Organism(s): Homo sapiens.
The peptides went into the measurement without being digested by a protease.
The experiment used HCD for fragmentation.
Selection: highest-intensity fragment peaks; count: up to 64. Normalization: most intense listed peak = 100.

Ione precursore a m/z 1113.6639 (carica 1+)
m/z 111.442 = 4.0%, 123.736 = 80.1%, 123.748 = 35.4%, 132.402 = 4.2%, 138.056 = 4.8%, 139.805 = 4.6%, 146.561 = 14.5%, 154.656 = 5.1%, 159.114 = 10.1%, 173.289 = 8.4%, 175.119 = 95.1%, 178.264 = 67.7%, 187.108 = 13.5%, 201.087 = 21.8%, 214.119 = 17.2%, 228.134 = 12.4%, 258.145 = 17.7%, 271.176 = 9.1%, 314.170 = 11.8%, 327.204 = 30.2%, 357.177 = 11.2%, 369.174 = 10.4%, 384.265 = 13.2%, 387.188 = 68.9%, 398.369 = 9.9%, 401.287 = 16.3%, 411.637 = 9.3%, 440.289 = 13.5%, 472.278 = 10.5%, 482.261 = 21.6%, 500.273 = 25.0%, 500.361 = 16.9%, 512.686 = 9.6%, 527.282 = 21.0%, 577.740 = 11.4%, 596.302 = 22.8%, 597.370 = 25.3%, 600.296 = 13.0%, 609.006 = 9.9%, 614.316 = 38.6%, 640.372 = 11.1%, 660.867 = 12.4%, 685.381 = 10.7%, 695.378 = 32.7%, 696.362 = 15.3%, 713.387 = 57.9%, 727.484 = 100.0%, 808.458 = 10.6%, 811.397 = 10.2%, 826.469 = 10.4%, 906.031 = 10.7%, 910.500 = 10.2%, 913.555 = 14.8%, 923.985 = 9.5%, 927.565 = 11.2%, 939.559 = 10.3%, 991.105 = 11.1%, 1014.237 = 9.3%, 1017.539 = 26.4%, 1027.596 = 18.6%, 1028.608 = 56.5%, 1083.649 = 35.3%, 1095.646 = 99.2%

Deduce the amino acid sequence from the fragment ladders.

Neutral mass 1112.657 Da (precursor m/z 1113.6639, 1+).

y series, read from the C-terminus, beginning at water plus a proton (19.018):
y1 175.119: +156.101 = R
y3 401.287: +226.168 = perhaps L/I + L/I
y4 500.361: +99.074 = V
y6 727.484: +227.123 = a gap consistent with A + R, or L/I + N, or Q + V
y8 927.565: +200.081 = a gap consistent with A + E, or C + P
Last y ion to MH+: 186.10 = a gap consistent with W, or S + V

Take a proton (1.007) as the start and read the b series from the N-terminus:
b2 187.108: +186.101 = a gap consistent with S + V
b3 258.145: +71.037 = A
b4 387.188: +129.043 = E
b5 500.273: +113.085 = L/I
b6 614.316: +114.043 = N
b7 713.387: +99.071 = V
b8 826.469: +113.082 = L/I
b9 939.559: +113.090 = L/I
From the last b ion to the whole peptide (MH+, less water): 156.09 = R

Partial sequence: [186.101 Da]AELNVLLR. Any L could be I.

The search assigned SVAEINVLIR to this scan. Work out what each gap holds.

186.101 = SV (calculated 186.100)
Calculated mass 1112.655 Da; observed 1112.657 Da.

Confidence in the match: 0.99
Peak assignments:
- a2, 159.114
- y1, 175.119
- b2, 187.108
- internal-AE, 201.087
- internal-NV, 214.119
- internal-IN, 228.134
- b3, 258.145
- internal-AEI, 314.170
- internal-INV, 327.204
- internal-EIN, 357.177
- b4, 387.188
- y3, 401.287
- internal-INVL, 440.289
- a5, 472.278
- b5-H2O, 482.261
- b5, 500.273
- y4, 500.361
- b6-H2O, 596.302
- y5-NH3, 597.370
- b6, 614.316
- b7-H2O, 695.378
- b7-NH3, 696.362
- b7, 713.387
- y6, 727.484
- b8-H2O, 808.458
- b8, 826.469
- y8, 927.565
- b9, 939.559
- p-H2O, 1095.646